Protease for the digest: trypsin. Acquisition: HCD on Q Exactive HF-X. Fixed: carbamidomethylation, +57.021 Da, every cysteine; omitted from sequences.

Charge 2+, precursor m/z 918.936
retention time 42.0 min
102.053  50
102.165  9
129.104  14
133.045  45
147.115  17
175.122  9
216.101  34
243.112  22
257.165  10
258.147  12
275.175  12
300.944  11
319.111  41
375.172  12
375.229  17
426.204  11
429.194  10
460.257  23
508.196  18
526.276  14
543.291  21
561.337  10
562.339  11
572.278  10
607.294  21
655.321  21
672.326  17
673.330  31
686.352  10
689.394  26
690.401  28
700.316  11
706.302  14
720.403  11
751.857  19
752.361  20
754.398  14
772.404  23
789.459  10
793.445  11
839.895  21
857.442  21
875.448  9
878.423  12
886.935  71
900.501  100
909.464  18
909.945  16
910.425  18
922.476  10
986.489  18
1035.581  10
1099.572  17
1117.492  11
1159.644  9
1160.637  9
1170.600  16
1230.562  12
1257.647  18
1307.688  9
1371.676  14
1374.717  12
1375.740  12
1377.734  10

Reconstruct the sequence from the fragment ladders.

The precursor appears at m/z 918.936 with charge 2+; its neutral mass is 1835.857 Da.

Reading from the C-terminal end, the y series starts at water plus a proton (19.018):
y1 147.115: +128.097 = K
y2 275.175: +128.060 = Q
y4 460.257: +185.082 = a gap (could be A + N, or G + Q, in either order)
y5 607.294: +147.037 = M(+15.99)
y7 857.442: +250.148 = a gap (could be H + L/I, in either order)
y8 986.489: +129.047 = E
y9 1099.572: +113.083 = L/I
y10 1170.600: +71.028 = A
y11 1257.647: +87.047 = S
y12 1371.676: +114.029 = N
Spacing between the final y ion and MH+: 465.19 = an unread stretch

Take a proton (1.007) as the start and read the b series from the N-terminus:
b 319.111: +318.104 = an unread stretch
b 1117.492: +798.381 = an unread stretch
b 1230.562: +113.070 = L/I

Between the cleavages of b 319.111 and y 1371.676, by the precursor mass: 147.09 = F
Between the cleavages of b 1117.492 and y 857.442, by the precursor mass: 137.06 = H

What the steps support is (318.104 Da)FNSALEHLM(+15.99)(185.082 Da)QK; they leave the rest open. Mass does not tell L from I, so L stands for either.

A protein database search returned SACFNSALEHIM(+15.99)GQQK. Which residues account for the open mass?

- SAC(+57.02): calculated 318.100, observed 318.104
- GQ: calculated 185.080, observed 185.082
The peptide's calculated mass is 1835.829 Da.

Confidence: very high
Peak annotations: y1-H2O+ = 129.104, immonium C(cam) = 133.045, y1+ = 147.115, y2-H2O+ = 257.165, y2-NH3+ = 258.147, y2+ = 275.175, b3+ = 319.111, y4+ = 460.257, y5+ = 607.294, y12++ = 686.352, y7-CH4SO+ = 793.445, y14++ = 839.895, y7+ = 857.442, precursor-CH4SO++ = 886.935, precursor-H2O++ = 909.945, precursor-NH3++ = 910.425, y8+ = 986.489, y9+ = 1099.572, b10+ = 1117.492, y10+ = 1170.600, b11+ = 1230.562, y11+ = 1257.647, y12-CH4SO+ = 1307.688, y12+ = 1371.676